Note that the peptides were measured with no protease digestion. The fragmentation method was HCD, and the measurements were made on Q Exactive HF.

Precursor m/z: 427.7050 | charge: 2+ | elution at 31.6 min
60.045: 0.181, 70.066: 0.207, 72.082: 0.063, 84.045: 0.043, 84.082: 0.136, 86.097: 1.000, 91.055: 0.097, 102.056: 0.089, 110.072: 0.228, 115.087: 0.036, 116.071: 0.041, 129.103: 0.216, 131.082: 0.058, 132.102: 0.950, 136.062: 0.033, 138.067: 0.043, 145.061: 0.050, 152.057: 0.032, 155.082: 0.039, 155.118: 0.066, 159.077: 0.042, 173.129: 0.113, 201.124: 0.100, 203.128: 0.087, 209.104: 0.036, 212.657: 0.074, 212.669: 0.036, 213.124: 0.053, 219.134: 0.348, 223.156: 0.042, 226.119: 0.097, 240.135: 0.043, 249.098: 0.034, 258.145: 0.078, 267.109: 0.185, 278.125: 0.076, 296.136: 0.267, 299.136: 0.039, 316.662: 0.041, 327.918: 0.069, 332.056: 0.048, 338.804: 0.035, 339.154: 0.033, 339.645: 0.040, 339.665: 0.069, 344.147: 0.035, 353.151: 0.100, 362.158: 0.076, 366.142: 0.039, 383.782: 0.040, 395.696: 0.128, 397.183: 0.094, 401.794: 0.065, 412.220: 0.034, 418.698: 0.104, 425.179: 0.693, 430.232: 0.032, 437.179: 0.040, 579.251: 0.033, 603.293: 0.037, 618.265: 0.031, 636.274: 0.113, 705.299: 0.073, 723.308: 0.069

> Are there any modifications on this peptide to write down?
Negative.

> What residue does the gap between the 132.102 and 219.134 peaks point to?
Gap of 87.032 observed, consistent with residue mass 87.032 for serine (S).

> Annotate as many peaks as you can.
L/I immonium at 86.097 | y1 at 132.102 | b4 at 425.179 | y2 at 219.134 | b3 at 296.136 | H immonium at 110.072 | P immonium at 70.066 | internal HE at 267.109 | a1 at 60.045 | b7 at 636.274 | parent-H2O 2+ at 418.698 | y2-H2O at 201.124 | b8-H2O 2+ at 353.151 | a4 at 397.183 | E immonium at 102.056 | y3-H2O at 258.145 | b3-H2O at 278.125 | b8 2+ at 362.158 | b8-H2O at 705.299 | y7-H2O 2+ at 339.665 | b8 at 723.308 | a2 at 131.082 | internal GS at 145.061 | E-H2O immonium at 84.045 | b2 at 159.077 | internal PG at 155.082 | internal PGGS at 299.136 | internal AH at 209.104 | internal HE-H2O at 249.098 | y5-H2O at 412.220 | b6 at 579.251 | y5 at 430.232 | b7-H2O at 618.265

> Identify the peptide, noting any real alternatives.
- SAHEPGGSL	99%